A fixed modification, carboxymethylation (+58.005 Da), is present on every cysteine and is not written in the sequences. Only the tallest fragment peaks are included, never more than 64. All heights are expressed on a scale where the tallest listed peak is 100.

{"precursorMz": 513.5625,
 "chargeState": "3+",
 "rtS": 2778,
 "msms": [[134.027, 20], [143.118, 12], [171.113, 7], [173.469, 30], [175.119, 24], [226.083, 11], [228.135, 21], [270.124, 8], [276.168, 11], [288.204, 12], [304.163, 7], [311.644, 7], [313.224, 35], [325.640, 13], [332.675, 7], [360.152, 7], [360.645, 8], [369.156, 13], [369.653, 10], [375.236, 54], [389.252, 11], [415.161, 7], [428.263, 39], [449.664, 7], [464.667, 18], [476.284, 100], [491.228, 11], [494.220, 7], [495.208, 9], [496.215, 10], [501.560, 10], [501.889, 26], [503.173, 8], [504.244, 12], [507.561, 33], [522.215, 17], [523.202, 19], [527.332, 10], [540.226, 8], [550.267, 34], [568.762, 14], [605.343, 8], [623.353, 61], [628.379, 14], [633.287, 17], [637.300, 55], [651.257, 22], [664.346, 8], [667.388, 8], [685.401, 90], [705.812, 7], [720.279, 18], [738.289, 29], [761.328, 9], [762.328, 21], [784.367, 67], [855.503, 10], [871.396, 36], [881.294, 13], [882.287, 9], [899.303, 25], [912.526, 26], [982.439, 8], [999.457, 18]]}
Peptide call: QCIHQSCFTSLR (confidence 99%)
Mods: only the fixed ones; Molecular formula: C63H99N19O22S2; Calculated monoisotopic mass: 1537.6653 Da; Backbone bonds with an ion: 10 of 11; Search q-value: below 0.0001
Peak labels: {"175.119": "y1", "288.204": "y2", "325.640": "b5-H2O²⁺", "369.156": "b6-H2O²⁺", "375.236": "y3", "449.664": "b7-H2O²⁺", "476.284": "y4", "491.228": "y8-H2O²⁺", "507.561": "precursor-H2O³⁺", "522.215": "b4-H2O", "523.202": "b4-NH3", "540.226": "b4", "568.762": "y9²⁺", "605.343": "y5-H2O", "623.353": "y5", "651.257": "b5-NH3", "705.812": "y11²⁺", "738.289": "b6-NH3", "784.367": "y6", "871.396": "y7", "899.303": "b7-NH3", "982.439": "y8-NH3", "999.457": "y8"}

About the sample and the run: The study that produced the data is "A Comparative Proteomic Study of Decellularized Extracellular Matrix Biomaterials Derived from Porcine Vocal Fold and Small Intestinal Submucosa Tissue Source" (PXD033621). The specimen is from Sus scrofa. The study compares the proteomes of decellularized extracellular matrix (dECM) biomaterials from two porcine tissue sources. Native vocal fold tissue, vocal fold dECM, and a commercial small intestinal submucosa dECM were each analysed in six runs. Conditions of this sample: material: vocal fold; treatment: decellularized. The protein sample was treated with trypsin for digestion. The instrument was Orbitrap Fusion.